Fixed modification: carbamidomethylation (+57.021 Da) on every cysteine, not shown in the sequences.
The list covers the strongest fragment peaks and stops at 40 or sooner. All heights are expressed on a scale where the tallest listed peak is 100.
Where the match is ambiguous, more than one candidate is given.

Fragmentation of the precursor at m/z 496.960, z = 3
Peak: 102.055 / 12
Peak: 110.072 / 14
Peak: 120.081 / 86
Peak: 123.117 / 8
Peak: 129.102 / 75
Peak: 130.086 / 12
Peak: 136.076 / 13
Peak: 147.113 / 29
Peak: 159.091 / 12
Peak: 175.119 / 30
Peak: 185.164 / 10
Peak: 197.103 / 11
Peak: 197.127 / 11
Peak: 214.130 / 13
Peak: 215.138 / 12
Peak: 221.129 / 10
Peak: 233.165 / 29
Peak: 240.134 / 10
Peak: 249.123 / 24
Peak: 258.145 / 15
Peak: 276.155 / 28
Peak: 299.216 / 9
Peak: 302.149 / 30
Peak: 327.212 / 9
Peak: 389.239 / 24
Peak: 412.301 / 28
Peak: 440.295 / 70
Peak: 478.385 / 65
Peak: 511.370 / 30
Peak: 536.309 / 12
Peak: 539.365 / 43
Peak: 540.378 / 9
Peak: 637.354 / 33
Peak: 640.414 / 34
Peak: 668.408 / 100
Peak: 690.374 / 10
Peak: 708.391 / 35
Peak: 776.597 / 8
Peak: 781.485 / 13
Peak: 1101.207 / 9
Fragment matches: imm(E) at 102.055, imm(F) at 120.081, y(1)-H2O at 129.102, y(1)-NH3 at 130.086, y(1) at 147.113, b(2)-NH3 at 197.103, b(2) at 214.130, int TF-CO at 221.129, int TF at 249.123, y(2)-H2O at 258.145, y(2) at 276.155, a(3) at 299.216, b(3) at 327.212, y(3) at 389.239, a(4) at 412.301, b(4) at 440.295, a(5) at 511.370, y(4) at 536.309, b(5) at 539.365, y(5) at 637.354, a(6) at 640.414, b(6) at 668.408, y(6)-H2O at 690.374, y(6) at 708.391, b(7) at 781.485
Peptide: GRILVELATFLEK [very likely]
Modified residues: none; Formula: C69H117N17O19; Theoretical neutral mass: 1487.8712 Da; Protein match: Myoferlin (MYOF, Q9NZM1); Position in protein: 535-547; Protein's organism: Homo sapiens

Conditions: The sample under study is from Homo sapiens. Sample details: material: primary fibroblasts; treatment: untreated control; extract: cytoplasmic fraction; method: LC-MS/MS data-dependent, Q Exactive, label-free. Peptides were generated by digestion with trypsin. Method used for fragmentation: HCD.